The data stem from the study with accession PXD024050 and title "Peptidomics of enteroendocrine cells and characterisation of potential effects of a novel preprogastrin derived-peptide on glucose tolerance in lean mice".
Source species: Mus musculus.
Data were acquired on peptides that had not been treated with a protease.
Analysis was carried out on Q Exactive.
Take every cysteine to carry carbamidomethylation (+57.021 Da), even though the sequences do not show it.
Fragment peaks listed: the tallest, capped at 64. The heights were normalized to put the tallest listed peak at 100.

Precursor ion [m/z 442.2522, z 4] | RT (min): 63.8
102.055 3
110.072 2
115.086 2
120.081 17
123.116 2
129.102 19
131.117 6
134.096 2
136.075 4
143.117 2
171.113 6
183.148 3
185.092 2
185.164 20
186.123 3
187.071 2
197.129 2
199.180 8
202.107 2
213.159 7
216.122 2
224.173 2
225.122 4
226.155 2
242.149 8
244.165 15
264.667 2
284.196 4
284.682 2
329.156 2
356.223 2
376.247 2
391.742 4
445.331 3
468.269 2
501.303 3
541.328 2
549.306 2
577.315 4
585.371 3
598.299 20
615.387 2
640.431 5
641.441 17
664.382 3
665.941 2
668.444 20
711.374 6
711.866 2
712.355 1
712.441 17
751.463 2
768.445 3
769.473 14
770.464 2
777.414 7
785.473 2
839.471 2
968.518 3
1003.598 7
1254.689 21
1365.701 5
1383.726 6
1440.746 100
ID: VLLGETGKEKLPRYY
Est. probability: 99%
Other candidates: none found
Formula: C82H132N20O23
Calculated monoisotopic mass: 1764.9774 Da
Explained intensity: 51%
Bond coverage: 9 of 14
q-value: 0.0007
Observed mass: 1764.980 Da
Ion assignments: immonium E (102.055), immonium Y (136.075), int(LG-CO) (143.117), int(LG) (171.113), a2 (185.164), int(GK) (186.123), int(GE) (187.071), b2 (213.159), int(LLG) (284.196), y9²⁺ (577.315), y4 (598.299), y5 (711.374), y12-H2O²⁺ (711.866), y12-NH3²⁺ (712.355), y13²⁺ (777.414), y6 (839.471), y7 (968.518), y10 (1254.689), y11-H2O (1365.701), y11 (1383.726), y12 (1440.746)